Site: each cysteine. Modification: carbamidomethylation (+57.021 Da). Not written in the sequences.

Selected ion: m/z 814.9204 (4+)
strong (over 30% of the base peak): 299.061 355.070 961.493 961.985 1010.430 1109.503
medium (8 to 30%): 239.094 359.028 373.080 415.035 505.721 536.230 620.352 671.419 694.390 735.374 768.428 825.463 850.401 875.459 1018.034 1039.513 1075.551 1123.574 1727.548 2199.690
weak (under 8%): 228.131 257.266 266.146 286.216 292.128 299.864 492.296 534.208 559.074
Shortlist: {"LLKDVFRPGDVFFNTGDLLVCDDQGFLR": "90%"}
Formula: C148H226N38O43S | Intensity explained: 42% | Backbone bonds with an ion: 10 of 27 | Protein: Long-chain fatty acid transport protein 3 (SLC27A3, Q5K4L6) | Position in protein: 512-539 | Taxon: Homo sapiens | Order taken from the database: L1-F12, F13-T15, G16-D17, G25-R28
Ion assignments:
y4 492.296
y8++ 505.721
y5 620.352
b12++ 694.390
y6 735.374
y7 850.401
b15++ 875.459
b17++ 961.493
y8 1010.430
b18++ 1018.034
y9 1109.503

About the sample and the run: Organism(s): Homo sapiens. Experimental condition: material: extracellular vesicles from monocyte-derived macrophages. Proteins were subjected to digestion with trypsin. The fragmentation method was HCD.